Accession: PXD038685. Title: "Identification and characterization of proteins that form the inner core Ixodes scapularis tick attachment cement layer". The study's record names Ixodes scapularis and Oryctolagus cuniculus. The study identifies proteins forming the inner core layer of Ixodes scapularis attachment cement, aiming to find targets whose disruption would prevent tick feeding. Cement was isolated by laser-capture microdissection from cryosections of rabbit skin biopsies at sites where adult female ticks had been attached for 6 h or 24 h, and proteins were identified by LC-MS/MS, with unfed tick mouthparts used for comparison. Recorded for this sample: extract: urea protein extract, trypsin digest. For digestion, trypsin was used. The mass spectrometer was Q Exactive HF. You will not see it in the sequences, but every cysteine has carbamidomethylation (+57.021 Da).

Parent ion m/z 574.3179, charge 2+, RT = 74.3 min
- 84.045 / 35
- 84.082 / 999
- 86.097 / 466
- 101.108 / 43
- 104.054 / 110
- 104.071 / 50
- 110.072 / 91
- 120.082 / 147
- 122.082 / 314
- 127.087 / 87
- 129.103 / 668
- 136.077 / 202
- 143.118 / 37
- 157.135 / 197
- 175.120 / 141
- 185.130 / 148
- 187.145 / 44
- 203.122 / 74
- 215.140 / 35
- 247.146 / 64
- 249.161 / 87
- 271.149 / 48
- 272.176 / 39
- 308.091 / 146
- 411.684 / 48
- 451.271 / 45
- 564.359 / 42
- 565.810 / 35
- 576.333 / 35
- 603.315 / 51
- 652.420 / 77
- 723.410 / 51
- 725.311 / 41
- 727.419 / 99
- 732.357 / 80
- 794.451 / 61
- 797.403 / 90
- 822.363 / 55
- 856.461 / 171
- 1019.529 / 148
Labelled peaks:
175.120	y1
451.271	y3
564.359	y4
727.419	y5
856.461	y6
1019.529	y7
101.108	a1
84.045	immonium E-H2O
84.082	immonium K-NH3
86.097	immonium L/I
136.077	immonium Y
Assignment: KYEYLYIR
Posterior probability: 99%
Modified residues: none | Molecular formula: C56H82N12O14 | Calculated mass: 1146.6073 Da | Error: +12.1 ppm | Cleavages seen: 6 of 7 | From protein: Cytochrome C oxidase, subunit VIa/COX13, putative (8051596, B7PPL9) | Position in protein: 74-81 | Observed mass: 1146.621 Da | Stretches of unproven order: Y6-I7